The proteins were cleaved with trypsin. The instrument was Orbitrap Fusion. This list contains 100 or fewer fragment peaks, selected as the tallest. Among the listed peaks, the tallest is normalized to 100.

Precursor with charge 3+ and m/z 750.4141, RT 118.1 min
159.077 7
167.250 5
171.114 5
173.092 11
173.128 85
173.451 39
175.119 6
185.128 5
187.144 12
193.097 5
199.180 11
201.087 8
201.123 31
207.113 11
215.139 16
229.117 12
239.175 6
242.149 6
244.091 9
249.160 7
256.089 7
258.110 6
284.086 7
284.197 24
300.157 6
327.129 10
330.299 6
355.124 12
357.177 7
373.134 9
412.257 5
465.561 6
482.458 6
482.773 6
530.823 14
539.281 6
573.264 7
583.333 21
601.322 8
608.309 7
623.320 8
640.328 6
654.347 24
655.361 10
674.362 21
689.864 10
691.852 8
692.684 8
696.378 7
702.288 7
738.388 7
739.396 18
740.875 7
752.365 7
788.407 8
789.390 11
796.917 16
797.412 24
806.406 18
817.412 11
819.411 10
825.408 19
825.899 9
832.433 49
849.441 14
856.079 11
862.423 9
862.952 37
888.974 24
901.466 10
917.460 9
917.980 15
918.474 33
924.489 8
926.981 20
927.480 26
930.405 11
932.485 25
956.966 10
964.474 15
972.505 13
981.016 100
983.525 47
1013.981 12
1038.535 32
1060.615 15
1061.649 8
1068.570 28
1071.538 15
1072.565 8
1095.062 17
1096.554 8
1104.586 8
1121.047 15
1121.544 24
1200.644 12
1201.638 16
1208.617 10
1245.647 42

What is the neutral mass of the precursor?
Taking the proton mass 1.00728 off the m/z and then multiplying by 3 gives 2248.220 Da.

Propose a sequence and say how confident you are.
IGILQLTQHPALDAANEGFIK (confident)

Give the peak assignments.
171.114: b2
258.110: int(DAA)
284.197: b3
300.157: int(ALD)
412.257: int(GILQ)
539.281: y10(2+)
623.320: y12(2+)
691.852: y13(2+)
797.412: y15-H2O(2+)
806.406: y15(2+)
849.441: y8
862.952: y16(2+)
917.980: y17-H2O(2+)
918.474: y17-NH3(2+)
926.981: y17(2+)
927.480: y17(2+) isotope
964.474: y9
983.525: y18(2+)
1068.570: y20(2+)
1245.647: y12

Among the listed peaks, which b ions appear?
b2 and b3.

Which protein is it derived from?
ABC transporter substrate binding protein (CLOSTASPAR_05830, C0D980, [Clostridium] asparagiforme), residues 72 to 92.

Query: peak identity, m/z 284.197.
That's b3 at m/z 284.197, in other words the first 3 residues (IGI), charge 1+.